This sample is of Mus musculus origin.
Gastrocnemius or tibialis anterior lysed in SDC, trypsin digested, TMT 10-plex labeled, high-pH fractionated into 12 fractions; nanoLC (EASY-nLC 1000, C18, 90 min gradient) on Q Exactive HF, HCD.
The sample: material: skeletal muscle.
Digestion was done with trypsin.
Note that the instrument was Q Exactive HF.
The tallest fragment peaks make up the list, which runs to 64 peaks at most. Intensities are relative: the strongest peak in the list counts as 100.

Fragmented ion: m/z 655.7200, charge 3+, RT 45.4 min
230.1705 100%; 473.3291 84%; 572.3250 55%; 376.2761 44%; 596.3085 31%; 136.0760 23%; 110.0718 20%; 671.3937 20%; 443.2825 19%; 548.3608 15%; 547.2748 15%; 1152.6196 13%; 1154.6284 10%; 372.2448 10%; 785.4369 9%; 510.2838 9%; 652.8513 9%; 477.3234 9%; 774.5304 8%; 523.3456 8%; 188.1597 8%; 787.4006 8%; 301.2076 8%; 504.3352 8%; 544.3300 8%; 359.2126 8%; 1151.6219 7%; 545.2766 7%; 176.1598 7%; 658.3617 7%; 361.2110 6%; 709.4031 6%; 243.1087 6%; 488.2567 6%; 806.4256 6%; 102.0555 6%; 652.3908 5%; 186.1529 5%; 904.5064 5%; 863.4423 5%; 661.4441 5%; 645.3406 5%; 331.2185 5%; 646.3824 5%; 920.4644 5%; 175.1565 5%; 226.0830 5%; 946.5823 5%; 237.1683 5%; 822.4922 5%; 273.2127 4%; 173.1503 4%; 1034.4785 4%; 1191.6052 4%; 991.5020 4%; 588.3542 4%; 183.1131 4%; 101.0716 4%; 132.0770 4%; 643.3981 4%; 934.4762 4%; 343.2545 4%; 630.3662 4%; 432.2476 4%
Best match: (+229.16)-MADK(+229.16)DGDLIATK(+229.16)
Reliability: very strong, 99%
Other possibilities: none
PTMs: a TMT 6/10/11-plex tag on the N-terminus, a TMT 6/10/11-plex tag on K4 and a TMT 6/10/11-plex tag on K12
Formula: C77[13C]12H152N17[15N]3O26S
Calculated monoisotopic mass: 1964.1221 Da
Precursor error: +8.2 ppm
Cleavages seen: 9 of 11
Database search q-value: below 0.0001
From protein: Calumenin (Calu, O35887)
Taxon: Mus musculus
Measured neutral mass: 1964.138 Da
Order taken from the database: K4-D5, G6-D7
Fragment annotation:
- 376.2761: y1 +K(+229.16)
- 477.3234: y2 +T
- 548.3608: y3 +A
- 661.4441: y4 +I
- 774.5304: y5 +L
- 946.5823: y7 +GD
- 361.2110: b1 +(+229.16)-M
- 432.2476: b2 +A
- 547.2748: b3 +D
- 510.2838: b5²⁺ +K(+229.16)D
- 1191.6052: b7 +GD
- 596.3085: b7²⁺
- 652.8513: b8²⁺ +L
- 544.3300: internal ADK(+229.16)
- 645.3406: internal DK(+229.16)DG
- 230.1705: intact tag
Further peaks fit a co-eluting peptide: (+229.16)-AAAEVNQEYGLDPK(+229.16) (3+), giving b2 372.2448, b3 443.2825, y2 473.3291, b4 572.3250, y3 588.3542, b5 671.3937, b6 785.4369